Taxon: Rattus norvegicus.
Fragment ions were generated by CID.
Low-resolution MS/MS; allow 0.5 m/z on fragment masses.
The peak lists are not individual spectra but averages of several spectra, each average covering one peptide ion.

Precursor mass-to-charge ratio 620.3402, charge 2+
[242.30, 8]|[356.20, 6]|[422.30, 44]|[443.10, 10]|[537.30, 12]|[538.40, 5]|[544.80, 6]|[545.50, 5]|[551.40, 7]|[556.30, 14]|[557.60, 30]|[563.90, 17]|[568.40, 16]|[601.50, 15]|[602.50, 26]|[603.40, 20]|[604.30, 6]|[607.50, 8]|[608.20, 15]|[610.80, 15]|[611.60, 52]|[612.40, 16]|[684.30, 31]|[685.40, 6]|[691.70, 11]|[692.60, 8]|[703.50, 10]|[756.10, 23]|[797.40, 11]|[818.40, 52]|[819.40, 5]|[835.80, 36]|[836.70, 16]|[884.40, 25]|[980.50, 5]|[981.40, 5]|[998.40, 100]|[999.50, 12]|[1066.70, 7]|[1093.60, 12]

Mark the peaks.
422.30 y3+ +FQK, 537.30 y4+ +D, 684.30 y5+ +F, 797.40 y6+ +L, 884.40 y7+ +S, 998.40 y8+ +N, 563.90 y9++ +K, 242.30 b2+ +LK, 356.20 b3+ +N, 556.30 b5+ +SL, 703.50 b6+ +F, 818.40 b7+ +D, 1093.60 b9+ +FQ, 980.50 y8-H2O+, 443.10 b4+ or y7++, 611.60 parent-H2O++, 819.40 b7+ M+1, 999.50 y8+ M+1

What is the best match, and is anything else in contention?
LKNSLFDFQK
Reliability: 0.99

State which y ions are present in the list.
y3, y4, y5, y6, y7, y8 and y9.

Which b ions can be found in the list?
b2, b3, b5, b6, b7 and b9.

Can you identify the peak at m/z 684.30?
Peak m/z 684.30 -> y5+: the last 5 residues (FDFQK), charge 1+.